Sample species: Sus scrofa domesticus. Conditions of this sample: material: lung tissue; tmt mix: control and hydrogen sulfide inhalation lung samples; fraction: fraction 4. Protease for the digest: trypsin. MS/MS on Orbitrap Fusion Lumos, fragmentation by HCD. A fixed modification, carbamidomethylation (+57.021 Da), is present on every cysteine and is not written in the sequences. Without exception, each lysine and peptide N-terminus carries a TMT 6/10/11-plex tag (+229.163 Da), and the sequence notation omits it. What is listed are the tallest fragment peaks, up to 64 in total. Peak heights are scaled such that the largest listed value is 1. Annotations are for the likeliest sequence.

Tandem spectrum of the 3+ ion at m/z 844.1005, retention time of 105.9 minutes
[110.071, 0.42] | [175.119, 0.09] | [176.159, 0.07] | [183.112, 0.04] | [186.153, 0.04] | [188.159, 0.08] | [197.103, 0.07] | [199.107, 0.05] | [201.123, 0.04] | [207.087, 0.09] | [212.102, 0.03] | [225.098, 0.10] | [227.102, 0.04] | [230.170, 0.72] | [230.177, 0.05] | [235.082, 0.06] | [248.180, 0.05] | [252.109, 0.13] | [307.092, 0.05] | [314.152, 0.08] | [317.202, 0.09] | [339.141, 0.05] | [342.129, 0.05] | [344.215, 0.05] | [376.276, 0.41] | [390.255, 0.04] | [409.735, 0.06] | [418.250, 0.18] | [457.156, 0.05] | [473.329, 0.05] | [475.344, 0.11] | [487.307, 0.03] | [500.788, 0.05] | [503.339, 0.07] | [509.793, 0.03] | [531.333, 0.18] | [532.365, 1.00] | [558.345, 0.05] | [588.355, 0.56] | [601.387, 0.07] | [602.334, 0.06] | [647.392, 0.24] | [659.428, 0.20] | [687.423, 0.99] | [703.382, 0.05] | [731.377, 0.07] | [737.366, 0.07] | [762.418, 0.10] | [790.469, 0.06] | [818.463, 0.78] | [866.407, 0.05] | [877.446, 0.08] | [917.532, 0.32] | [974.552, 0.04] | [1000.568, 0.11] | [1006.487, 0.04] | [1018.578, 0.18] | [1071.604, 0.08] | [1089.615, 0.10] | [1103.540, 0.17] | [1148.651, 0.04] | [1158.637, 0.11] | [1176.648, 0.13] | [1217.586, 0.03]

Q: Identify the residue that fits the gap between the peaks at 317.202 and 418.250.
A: A residue mass of 101.048, that of threonine (T), matches the observed gap of 101.048.

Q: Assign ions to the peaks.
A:
m/z 376.276: y1 +K
m/z 475.344: y2 +V
m/z 532.365: y3 +G
m/z 647.392: y4 +N(deam)
m/z 762.418: y5 +D
m/z 877.446: y6 +D
m/z 1006.487: y7 +E
m/z 1103.540: y8 +P
m/z 1217.586: y9 +N
m/z 317.202: b1 +S
m/z 418.250: b2 +T
m/z 531.333: b3 +I
m/z 588.355: b4 +G
m/z 687.423: b5 +V
m/z 818.463: b6 +M
m/z 917.532: b7 +V
m/z 1018.578: b8 +T
m/z 1089.615: b9 +A
m/z 1176.648: b10 +S
m/z 1000.568: b8-H2O
m/z 1071.604: b9-H2O
m/z 1158.637: b10-H2O
m/z 390.255: a2
m/z 503.339: a3
m/z 659.428: a5
m/z 790.469: a6
m/z 1148.651: a10
m/z 183.112: internal VT-H2O
m/z 197.103: internal SH-CO
m/z 199.107: internal PE-CO
m/z 201.123: internal VT
m/z 207.087: internal SH-H2O
m/z 212.102: internal NP
m/z 225.098: internal SH
m/z 227.102: internal PE
m/z 252.109: internal HN
m/z 339.141: internal SHN
m/z 342.129: internal PED
m/z 457.156: internal PEDD
m/z 110.071: imm. H
m/z 230.170: intact tag

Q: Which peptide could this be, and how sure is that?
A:
* STIGVMVTASHNPEDDN(deam)GVK (99%)